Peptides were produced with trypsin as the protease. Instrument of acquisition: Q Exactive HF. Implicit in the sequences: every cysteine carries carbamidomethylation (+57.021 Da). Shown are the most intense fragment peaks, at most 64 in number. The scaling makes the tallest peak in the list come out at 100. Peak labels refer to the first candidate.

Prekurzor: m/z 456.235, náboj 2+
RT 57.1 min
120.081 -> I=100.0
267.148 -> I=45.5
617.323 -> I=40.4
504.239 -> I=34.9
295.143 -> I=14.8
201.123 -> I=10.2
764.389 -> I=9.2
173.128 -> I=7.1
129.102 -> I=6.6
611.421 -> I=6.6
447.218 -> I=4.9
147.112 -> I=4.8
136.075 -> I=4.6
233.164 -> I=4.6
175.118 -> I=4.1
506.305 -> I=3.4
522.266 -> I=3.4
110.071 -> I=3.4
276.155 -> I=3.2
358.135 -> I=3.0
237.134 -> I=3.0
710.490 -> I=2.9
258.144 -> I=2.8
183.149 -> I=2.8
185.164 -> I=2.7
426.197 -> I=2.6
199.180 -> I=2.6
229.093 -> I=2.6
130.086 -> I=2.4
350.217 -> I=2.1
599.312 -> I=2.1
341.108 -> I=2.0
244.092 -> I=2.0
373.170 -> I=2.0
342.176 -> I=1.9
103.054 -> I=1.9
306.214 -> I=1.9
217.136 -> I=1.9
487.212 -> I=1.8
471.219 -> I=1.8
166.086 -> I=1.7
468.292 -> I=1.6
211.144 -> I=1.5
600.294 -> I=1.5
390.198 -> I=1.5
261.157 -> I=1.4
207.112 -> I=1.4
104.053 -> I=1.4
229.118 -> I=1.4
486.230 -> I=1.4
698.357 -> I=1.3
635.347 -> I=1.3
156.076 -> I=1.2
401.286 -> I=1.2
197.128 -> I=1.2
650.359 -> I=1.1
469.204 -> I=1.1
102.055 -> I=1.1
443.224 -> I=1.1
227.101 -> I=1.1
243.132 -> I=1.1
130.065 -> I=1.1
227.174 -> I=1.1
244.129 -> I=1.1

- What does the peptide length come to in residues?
  Residues: 8.

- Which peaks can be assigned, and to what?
  120.081 Imm-F
267.148 a2
617.323 y6
504.239 y5
295.143 b2
764.389 y7
129.102 y1-H2O
447.218 y4
147.112 y1
233.164 internal-FL-CO
522.266 b5
276.155 y2
358.135 internal-GGNE
258.144 y2-H2O
229.093 internal-GGN
130.086 y1-NH3
599.312 y6-H2O
244.092 internal-NE
373.170 y3-NH3
342.176 internal-LGGN
487.212 y5-NH3
600.294 y6-NH3
390.198 y3
261.157 internal-FL
486.230 y5-H2O
102.055 Imm-E

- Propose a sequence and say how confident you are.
  FFLGGNEK
Confidence: 0.99